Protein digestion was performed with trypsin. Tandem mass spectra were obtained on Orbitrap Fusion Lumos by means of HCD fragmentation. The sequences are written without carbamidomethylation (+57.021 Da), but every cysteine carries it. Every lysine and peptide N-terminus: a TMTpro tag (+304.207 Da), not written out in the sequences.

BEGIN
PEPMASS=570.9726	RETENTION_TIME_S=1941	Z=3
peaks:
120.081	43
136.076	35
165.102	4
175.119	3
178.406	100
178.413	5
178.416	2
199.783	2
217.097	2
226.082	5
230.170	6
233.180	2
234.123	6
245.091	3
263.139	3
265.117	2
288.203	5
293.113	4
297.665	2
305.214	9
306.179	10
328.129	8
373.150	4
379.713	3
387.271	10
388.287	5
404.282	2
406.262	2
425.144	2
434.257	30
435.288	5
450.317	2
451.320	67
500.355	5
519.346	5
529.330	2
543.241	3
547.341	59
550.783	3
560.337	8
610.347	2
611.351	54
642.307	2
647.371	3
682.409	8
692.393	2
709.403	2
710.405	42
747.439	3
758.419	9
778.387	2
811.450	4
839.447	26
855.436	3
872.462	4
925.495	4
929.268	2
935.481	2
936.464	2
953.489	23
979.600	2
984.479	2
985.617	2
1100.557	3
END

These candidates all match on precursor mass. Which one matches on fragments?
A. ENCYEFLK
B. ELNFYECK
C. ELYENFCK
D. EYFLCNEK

Option: C; peptide: ELYENFCK.

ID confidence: confident, 99%
What each peak is: 451.32 (y(1)), 611.35 (y(2)), 306.18 (y(2)++), 758.42 (y(3)), 379.71 (y(3)++), 872.46 (y(4)), 434.26 (b(1)), 547.34 (b(2)), 710.41 (b(3)), 839.45 (b(4)), 953.49 (b(5)), 1100.56 (b(6)), 297.67 (y(2)-NH3++), 855.44 (y(4)-NH3), 984.48 (y(5)-NH3), 529.33 (b(2)-H2O), 692.39 (b(3)-H2O), 935.48 (b(5)-H2O), 936.46 (b(5)-NH3), 406.26 (a(1)), 519.35 (a(2)), 682.41 (a(3)), 811.45 (a(4)), 925.50 (a(5)), 265.12 (int YE-CO), 293.11 (int YE), 120.08 (immonium F), 136.08 (immonium Y), 305.21 (tag ion)